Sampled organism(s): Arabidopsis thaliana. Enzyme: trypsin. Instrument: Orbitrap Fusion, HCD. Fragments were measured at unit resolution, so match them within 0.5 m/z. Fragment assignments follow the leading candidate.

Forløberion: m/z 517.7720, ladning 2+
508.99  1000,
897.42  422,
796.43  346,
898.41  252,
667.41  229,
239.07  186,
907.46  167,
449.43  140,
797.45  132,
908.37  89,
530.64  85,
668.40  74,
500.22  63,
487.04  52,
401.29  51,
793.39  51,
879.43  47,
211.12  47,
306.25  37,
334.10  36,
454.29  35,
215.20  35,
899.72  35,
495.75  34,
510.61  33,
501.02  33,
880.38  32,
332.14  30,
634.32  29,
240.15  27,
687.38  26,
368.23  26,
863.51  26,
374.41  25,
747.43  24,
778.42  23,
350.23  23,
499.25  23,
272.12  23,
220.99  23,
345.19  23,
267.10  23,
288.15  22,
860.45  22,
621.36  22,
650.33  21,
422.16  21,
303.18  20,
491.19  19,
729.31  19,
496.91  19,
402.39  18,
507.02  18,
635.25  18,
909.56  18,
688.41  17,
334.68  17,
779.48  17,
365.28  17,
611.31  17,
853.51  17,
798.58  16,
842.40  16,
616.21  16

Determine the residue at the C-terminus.
Arginine [R].

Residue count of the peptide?
Peptide length = 8 residues.

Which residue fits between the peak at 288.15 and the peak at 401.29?
The residue matching the gap of 113.14 is leucine or isoleucine (L/I), residue mass 113.08.

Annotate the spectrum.
508.99 parent-H2O 2+, 897.42 y7, 796.43 y6, 898.41 y7 isotope, 667.41 y5, 239.07 b2, 449.43 y7 2+, 797.45 y6 isotope, 668.40 y5 isotope, 401.29 y3, 879.43 y7-H2O, 211.12 a2, 634.32 b5, 368.23 b3, 747.43 b6, 778.42 y6-H2O, 350.23 b3-H2O, 288.15 y2, 860.45 b7, 650.33 y5-NH3, 402.39 y3 isotope

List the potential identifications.
1. HTEHELLR, 0.99

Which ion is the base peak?
The m/z 508.99 peak is parent-H2O 2+, meaning the whole peptide after loss of water.

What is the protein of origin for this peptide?
Glycine dehydrogenase (decarboxylating) 1, mitochondrial (GLDP1, Q94B78), residues 549 to 556 (other genes whose proteins hold it: 7).

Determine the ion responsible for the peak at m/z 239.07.
At m/z 239.07 the ion is b2, which denotes the first 2 residues (HT), charge 1+.